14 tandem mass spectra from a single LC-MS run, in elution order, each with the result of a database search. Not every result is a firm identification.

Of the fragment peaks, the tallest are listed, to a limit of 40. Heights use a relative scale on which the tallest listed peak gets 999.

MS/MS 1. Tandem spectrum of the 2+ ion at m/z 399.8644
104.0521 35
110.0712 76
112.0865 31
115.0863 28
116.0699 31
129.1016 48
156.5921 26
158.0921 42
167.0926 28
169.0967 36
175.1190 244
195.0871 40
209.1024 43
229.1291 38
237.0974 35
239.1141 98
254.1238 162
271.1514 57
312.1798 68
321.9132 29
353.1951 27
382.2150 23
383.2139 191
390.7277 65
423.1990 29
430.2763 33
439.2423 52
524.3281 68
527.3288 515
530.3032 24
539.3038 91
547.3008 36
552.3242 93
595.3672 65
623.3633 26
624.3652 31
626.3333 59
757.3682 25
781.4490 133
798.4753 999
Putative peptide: unknown
Precursor neutral mass: 797.714 Da

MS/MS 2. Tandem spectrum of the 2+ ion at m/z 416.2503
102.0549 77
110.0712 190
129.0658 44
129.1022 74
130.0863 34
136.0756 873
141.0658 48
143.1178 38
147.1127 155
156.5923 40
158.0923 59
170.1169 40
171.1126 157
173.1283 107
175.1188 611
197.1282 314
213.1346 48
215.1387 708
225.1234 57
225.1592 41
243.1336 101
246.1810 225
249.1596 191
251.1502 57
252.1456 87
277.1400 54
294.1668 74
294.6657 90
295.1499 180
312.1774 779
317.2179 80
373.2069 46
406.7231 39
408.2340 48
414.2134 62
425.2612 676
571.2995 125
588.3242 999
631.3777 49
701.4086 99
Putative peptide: TVANVTVK (prob. 50%) / QLSGVTVK (prob. 5%)
More than one peptide fits the precursor and some of the fragments.
Precursor neutral mass: 830.486 Da
Fragment matches (first sequence): y(4)-NH3²⁺ (215.1387) | y(2) (246.1810) | y(1) (147.1127) | a(2) (173.1283) | y(1)-H2O (129.1022) | y(6) (631.3777) | y(1)-NH3 (130.0863)

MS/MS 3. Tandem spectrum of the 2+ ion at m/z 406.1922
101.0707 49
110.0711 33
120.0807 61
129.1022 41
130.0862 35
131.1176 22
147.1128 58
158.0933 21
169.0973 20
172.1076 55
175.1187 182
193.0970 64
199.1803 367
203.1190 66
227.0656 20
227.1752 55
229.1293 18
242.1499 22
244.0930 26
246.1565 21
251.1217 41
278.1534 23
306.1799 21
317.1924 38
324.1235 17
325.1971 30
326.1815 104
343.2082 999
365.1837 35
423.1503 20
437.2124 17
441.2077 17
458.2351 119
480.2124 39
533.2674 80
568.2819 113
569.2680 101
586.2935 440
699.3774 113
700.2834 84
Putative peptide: FMTDAAR (prob. 75%)
Precursor neutral mass: 810.370 Da
Fragment matches: y(1) (175.1187) | y(5) (533.2674) | F immonium (120.0807) | a(2) (251.1217) | y(3) (317.1924) | y(1)-NH3 (158.0933) | y(2) (246.1565) | y(2)-NH3 (229.1293)

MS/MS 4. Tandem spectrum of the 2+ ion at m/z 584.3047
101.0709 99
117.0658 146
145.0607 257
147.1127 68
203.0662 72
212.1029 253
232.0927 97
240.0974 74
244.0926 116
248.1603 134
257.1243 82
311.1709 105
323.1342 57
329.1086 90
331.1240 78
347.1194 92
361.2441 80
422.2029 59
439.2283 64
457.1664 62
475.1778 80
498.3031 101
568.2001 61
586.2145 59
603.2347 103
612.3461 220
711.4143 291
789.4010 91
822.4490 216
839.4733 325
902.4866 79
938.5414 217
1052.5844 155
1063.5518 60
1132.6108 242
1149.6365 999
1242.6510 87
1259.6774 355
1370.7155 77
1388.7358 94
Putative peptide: unknown
Precursor neutral mass: 1166.595 Da

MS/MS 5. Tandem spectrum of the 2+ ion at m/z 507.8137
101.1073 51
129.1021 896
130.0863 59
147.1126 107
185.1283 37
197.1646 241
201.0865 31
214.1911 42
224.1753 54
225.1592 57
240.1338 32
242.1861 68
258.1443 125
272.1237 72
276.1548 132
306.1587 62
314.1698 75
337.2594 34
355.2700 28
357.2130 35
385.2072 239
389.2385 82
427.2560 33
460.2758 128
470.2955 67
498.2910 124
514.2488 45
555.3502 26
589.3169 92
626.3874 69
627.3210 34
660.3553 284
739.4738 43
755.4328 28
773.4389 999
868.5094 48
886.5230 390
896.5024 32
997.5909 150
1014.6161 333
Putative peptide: LKLAALEEK (prob. 70%) / LKLAAELEK (prob. 15%)
The order of two neighbouring residues is in doubt.
Precursor neutral mass: 1013.613 Da
Fragment matches (first sequence): y(7) (773.4389) | y(1)-H2O (129.1021) | precursor (1014.6161) | y(6) (660.3553) | int AALE (385.2072) | y(2) (276.1548) | y(2)-H2O (258.1443) | y(1) (147.1126) | y(5) (589.3169) | int ALE (314.1698) | b(2) (242.1861) | y(1)-NH3 (130.0863) | b(2)-NH3 (225.1592) | b(2)-H2O (224.1753) | K immonium (101.1073) | b(8) (868.5094) | b(7) (739.4738) | a(2) (214.1911) | int LA (185.1283) | b(3)-H2O (337.2594) | y(7)-H2O (755.4328) | b(3) (355.2700)

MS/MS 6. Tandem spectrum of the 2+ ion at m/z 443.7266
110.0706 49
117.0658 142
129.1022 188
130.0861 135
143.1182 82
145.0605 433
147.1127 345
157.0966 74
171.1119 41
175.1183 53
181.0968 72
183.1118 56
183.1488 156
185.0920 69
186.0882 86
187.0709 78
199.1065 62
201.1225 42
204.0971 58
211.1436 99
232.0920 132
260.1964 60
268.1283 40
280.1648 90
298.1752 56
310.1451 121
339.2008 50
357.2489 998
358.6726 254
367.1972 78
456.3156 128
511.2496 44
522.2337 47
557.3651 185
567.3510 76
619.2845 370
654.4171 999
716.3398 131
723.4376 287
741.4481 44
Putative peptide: unidentified
Precursor neutral mass: 885.439 Da

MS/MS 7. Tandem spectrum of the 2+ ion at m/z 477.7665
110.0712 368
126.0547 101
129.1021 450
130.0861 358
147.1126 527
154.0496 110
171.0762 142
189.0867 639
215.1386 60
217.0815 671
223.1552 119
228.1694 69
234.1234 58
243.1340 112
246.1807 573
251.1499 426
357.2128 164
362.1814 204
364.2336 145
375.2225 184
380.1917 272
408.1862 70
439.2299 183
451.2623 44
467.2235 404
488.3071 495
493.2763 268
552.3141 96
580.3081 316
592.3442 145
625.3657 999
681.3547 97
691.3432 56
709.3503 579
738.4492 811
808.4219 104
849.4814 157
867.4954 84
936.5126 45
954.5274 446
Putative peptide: TDLEIHVK (prob. 50%)
Precursor neutral mass: 953.518 Da
Fragment matches: y(5) (625.3657) | y(6) (738.4492) | b(2) (217.0815) | a(2) (189.0867) | b(6) (709.3503) | y(2) (246.1807) | y(1) (147.1126) | y(1)-H2O (129.1021) | precursor (954.5274) | int IH (251.1499) | H immonium (110.0712) | y(1)-NH3 (130.0861) | int EIH (380.1917) | int LEIH (493.2763) | int EIH-H2O (362.1814) | int IH-CO (223.1552) | int LE (243.1340) | b(7) (808.4219) | a(6) (681.3547) | y(2)-H2O (228.1694) | int LE-CO (215.1386) | b(6)-H2O (691.3432)

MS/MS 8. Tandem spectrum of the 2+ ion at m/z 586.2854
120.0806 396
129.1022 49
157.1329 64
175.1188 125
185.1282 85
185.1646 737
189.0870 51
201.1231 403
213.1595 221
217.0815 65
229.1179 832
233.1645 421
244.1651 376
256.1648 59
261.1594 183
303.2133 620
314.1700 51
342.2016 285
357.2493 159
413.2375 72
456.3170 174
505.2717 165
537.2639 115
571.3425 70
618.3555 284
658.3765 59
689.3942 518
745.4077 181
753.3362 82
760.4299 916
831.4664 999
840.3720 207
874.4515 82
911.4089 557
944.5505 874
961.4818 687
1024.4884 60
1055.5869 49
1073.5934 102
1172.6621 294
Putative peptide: unknown
Precursor neutral mass: 1170.556 Da

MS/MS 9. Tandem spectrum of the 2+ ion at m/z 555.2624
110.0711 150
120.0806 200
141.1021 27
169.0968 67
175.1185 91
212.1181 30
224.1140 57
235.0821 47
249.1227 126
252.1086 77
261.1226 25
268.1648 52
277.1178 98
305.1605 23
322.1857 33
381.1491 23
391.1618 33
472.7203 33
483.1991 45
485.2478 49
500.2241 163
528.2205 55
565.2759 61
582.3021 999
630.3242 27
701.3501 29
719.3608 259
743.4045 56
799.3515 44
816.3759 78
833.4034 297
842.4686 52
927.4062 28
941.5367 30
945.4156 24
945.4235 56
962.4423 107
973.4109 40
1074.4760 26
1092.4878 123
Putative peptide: no reliable match
Precursor neutral mass: 1108.510 Da

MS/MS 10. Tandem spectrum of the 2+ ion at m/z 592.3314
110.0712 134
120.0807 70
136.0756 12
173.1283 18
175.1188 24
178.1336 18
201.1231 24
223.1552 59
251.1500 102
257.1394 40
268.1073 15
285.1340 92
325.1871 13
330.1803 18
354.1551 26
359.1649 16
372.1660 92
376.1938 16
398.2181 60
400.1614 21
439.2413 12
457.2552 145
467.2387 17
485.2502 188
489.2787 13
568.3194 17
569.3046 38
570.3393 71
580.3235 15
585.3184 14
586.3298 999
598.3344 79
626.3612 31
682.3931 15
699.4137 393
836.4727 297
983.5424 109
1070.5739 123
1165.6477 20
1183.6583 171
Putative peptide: no reliable match
Precursor neutral mass: 1182.648 Da

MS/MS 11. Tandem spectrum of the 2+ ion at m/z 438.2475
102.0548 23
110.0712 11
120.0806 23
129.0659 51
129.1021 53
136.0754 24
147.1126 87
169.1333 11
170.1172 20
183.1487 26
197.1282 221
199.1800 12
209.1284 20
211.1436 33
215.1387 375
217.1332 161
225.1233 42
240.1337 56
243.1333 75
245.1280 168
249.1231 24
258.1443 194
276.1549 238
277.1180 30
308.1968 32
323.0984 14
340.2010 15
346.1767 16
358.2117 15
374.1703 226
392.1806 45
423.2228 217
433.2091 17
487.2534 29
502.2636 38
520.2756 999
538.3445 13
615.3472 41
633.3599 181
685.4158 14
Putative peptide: EILPFEK (prob. 85%)
Modifications: none; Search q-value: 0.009; Precursor neutral mass: 874.480 Da
Fragment matches: y(4) (520.2756) | a(2) (215.1387) | y(2) (276.1549) | int PFE (374.1703) | y(3) (423.2228) | y(2)-H2O (258.1443) | y(5) (633.3599) | int PF (245.1280) | int PF-CO (217.1332) | y(1) (147.1126) | b(2) (243.1333) | y(1)-H2O (129.1021) | b(2)-H2O (225.1233) | y(5)-H2O (615.3472) | y(4)-H2O (502.2636) | int LP (211.1436) | int FE (277.1180) | int LPFE (487.2534) | int LP-CO (183.1487) | int FE-CO (249.1231) | a(1) (102.0548) | F immonium (120.0806) | int LPF (358.2117)

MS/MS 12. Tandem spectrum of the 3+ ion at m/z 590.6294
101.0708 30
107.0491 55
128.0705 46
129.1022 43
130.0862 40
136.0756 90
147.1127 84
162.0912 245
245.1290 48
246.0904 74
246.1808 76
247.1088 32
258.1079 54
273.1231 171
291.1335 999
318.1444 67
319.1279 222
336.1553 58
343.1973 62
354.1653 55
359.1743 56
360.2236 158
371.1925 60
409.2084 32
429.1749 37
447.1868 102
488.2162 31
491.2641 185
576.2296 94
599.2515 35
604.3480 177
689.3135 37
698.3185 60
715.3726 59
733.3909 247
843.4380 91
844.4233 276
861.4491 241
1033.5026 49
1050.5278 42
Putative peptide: no confident match
Precursor neutral mass: 1768.866 Da

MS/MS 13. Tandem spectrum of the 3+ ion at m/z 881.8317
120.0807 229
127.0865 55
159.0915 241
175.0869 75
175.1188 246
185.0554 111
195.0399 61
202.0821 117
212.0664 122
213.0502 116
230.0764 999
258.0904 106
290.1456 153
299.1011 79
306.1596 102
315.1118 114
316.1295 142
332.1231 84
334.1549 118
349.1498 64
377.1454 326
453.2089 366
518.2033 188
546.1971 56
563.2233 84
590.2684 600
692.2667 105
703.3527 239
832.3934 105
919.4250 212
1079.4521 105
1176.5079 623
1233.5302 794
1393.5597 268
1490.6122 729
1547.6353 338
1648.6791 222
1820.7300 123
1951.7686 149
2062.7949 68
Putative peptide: no confident match
Precursor neutral mass: 2642.473 Da

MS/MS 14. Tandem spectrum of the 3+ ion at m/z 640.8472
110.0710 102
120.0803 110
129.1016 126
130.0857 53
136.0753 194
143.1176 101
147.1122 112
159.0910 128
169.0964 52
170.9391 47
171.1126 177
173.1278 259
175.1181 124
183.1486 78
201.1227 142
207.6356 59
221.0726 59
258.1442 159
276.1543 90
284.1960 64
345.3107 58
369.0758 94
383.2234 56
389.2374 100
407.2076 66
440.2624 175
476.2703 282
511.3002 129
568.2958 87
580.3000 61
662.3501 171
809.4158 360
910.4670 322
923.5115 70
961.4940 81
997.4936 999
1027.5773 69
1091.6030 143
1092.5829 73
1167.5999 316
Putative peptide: no peptide assigned
Precursor neutral mass: 1919.520 Da
Some peaks fit a peptide that may have been co-isolated: LGISTFWSLEK, 2+, precursor 640.85. Ions: y(1) (147.1122) | b(2) (171.1126) | y(2) (276.1543) | b(3) (284.1960) | y(3) (389.2374) | y(4) (476.2703) | y(5) (662.3501) | y(6) (809.4158) | y(7) (910.4670) | y(8) (997.4936) | y(10) (1167.5999)

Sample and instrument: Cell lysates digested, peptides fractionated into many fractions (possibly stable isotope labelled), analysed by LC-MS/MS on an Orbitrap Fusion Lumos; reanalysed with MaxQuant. Sample details: material: cells. The proteins underwent trypsin digestion. For these measurements the instrument was Orbitrap Fusion Lumos.